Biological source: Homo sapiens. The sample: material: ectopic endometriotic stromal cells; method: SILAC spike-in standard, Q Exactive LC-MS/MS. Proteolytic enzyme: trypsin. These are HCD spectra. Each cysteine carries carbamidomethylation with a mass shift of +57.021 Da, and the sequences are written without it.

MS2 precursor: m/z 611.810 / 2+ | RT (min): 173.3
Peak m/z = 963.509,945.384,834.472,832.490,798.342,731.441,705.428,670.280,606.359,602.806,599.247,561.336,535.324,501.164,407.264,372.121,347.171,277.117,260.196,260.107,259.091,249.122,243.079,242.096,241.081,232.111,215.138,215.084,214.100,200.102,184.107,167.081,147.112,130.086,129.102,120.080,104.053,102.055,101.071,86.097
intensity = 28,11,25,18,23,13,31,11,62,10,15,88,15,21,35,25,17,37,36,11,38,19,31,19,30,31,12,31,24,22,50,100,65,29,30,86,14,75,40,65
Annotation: 86.097 -> immonium L/I | 101.071 -> a1 | 102.055 -> immonium E | 104.053 -> immonium M | 120.080 -> immonium F | 129.102 -> y1-H2O | 130.086 -> y1-NH3 | 147.112 -> y1 | 200.102 -> internal-AQ | 232.111 -> a2 | 241.081 -> internal-EQ[Deamidated]-H2O | 242.096 -> b2-H2O | 243.079 -> b2-NH3 | 259.091 -> internal-EQ[Deamidated] | 260.107 -> b2 | 260.196 -> y2 | 347.171 -> internal-AQF | 372.121 -> b3-NH3 | 407.264 -> y3 | 501.164 -> b4-NH3 | 535.324 -> y4 | 599.247 -> b5-H2O | 602.806 -> parent-H2O^2 | 606.359 -> y5 | 670.280 -> b6-H2O | 705.428 -> y6 | 798.342 -> b7-H2O | 834.472 -> y7 | 963.509 -> y8
Possible sequences:
1. QMEQ[Deamidated]VAQFLK (prob. 99%)
Mods: deamidation on Q4
Monoisotopic mass: 1221.6064 Da
Matched intensity: 70%
Cleavages seen: 8 of 9
Stretches of unproven order: Q1-M2